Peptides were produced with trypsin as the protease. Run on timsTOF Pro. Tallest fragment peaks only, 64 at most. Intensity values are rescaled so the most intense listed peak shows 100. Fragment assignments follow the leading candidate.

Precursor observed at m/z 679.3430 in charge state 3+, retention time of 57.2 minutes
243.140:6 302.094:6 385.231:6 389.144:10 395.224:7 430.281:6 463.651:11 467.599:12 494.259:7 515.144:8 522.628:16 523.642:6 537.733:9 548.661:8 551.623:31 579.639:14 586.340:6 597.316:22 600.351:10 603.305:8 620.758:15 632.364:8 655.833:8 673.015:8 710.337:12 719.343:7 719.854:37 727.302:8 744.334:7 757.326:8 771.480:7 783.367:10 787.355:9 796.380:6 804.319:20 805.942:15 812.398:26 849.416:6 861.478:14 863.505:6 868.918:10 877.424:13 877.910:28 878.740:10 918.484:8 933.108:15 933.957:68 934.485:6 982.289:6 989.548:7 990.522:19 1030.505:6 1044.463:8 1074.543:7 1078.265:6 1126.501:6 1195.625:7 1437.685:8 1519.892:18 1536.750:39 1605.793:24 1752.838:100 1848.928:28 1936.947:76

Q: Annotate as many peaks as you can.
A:
632.364,y5+
861.478,y7+
989.548,y9+
597.316,y11++
1437.685,y13+
719.343,y13++
1536.750,y14+
812.398,y15++
1752.838,y16+
1936.947,y18+
710.337,y13-H2O++
1605.793,y15-H2O+
1848.928,y17-NH3+
395.224,b4-H2O+
302.094,internal EDG

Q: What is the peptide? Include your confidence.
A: VALESVEDGFGATQLSREK
P(correct): 0.99

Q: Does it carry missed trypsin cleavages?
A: Cleavage did not occur after R17; the total is 1.

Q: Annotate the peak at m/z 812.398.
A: That peak, m/z 812.398, is y15++: the last 15 residues (SVEDGFGATQLSREK), charge 2+.

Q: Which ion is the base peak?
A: Identity of m/z 1752.838: y16+ - the last 16 residues (ESVEDGFGATQLSREK), charge 1+.

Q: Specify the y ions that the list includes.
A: y5, y7, y9, y11, y13, y14, y15, y16 and y18.